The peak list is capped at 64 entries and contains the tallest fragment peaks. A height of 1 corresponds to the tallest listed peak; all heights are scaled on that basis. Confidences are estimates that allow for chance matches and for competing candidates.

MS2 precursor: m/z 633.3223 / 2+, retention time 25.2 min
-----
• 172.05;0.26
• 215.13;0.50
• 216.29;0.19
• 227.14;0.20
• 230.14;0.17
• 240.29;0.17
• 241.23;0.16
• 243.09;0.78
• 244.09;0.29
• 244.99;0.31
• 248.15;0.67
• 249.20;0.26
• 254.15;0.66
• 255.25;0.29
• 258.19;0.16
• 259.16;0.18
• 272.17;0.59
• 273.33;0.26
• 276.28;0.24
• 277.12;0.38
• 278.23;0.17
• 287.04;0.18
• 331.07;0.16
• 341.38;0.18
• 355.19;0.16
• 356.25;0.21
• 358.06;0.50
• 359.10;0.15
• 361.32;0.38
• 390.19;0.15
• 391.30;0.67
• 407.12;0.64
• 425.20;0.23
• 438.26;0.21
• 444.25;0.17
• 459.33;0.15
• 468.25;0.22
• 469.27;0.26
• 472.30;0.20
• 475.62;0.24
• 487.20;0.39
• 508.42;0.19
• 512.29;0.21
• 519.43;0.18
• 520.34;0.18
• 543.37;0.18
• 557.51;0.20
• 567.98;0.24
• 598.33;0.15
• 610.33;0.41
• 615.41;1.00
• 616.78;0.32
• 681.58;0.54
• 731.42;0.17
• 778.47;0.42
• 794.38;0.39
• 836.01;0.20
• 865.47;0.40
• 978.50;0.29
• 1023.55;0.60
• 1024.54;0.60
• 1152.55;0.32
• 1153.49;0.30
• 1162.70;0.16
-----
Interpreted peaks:
| m/z | ion |
|---|---|
| 438.26 | y3+ |
| 610.33 | y5+ |
| 341.38 | y6++ |
| 794.38 | y7+ |
| 1023.55 | y9+ |
| 512.29 | y9++ |
| 1152.55 | y10+ |
| 243.09 | b2+ |
| 358.06 | b3+ |
| 472.30 | b4+ |
| 258.19 | y2-NH3+ |
| 215.13 | a2+ |
| 444.25 | a4+ |
| 359.10 | b3+ M+1 |
| 1153.49 | y10+ M+1 |
Candidate: IEDNLAGDYKK, very strong, 99%
Modified residues: none | Chemical formula: C55H88N14O20 | Precursor mass error: +0.1 ppm | Share of listed intensity explained: 25% | Cleavages seen: 7 of 10 | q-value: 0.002 | Neutral mass: 1264.630 Da | Order taken from the database: G7-D8, Y9-K11

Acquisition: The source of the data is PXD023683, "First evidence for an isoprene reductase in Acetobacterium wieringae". The proteins underwent trypsin digestion. Spectra were recorded on Orbitrap Fusion Lumos using HCD fragmentation. Fragment masses are of low resolution, good to about 0.5 m/z.